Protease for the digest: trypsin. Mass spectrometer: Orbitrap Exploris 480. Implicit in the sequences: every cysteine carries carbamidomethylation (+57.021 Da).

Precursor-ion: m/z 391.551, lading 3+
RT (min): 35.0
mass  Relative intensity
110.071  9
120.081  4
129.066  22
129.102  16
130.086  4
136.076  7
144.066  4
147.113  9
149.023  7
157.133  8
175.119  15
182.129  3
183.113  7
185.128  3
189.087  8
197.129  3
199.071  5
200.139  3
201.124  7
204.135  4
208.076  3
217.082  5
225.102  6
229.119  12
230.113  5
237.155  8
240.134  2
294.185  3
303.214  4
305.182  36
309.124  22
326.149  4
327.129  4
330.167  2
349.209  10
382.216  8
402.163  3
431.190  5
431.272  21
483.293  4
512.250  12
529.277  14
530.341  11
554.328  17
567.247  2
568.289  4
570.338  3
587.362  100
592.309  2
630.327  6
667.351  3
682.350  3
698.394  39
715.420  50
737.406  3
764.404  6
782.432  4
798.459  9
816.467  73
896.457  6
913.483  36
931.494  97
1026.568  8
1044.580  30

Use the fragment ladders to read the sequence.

Precursor m/z 391.551 at 3+ works out to 1171.631 Da neutral mass.

y series read C-terminus first; origin at water plus a proton (19.018):
y1 175.119: +156.101 = R
y2 303.214: +128.095 = K
y3 431.272: +128.058 = Q
y4 530.341: +99.069 = V
y5 587.362: +57.021 = G
y6 715.420: +128.058 = Q
y7 816.467: +101.047 = T
y8 931.494: +115.027 = D
y9 1044.580: +113.086 = L/I
From: last y ion; to: whole peptide (MH+); difference: 128.06 = a gap that fits Q, or A + G (order open)

Sequence with mass gaps: <128.06>LDTQGVQKR. L stands for leucine or isoleucine, which have the same mass.

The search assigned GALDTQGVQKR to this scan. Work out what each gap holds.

GA weighs 128.059, for the gap of 128.06.
Calculated mass 1171.631 Da; observed 1171.631 Da.

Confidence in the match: 99%
Annotated peaks:
175.119: y1
303.214: y2
431.272: y3
530.341: y4
587.362: y5
294.185: y5(2+)
715.420: y6
816.467: y7
931.494: y8
1044.580: y9
129.066: b2
570.338: y5-17
698.394: y6-17
798.459: y7-18
913.483: y8-18
1026.568: y9-18
157.133: internal AL-28
185.128: internal AL
189.087: internal DT-28
199.071: internal DT-18
201.124: internal LD-28
217.082: internal DT
229.119: internal LD
230.113: internal TQ
330.167: internal LDT
402.163: internal DTQG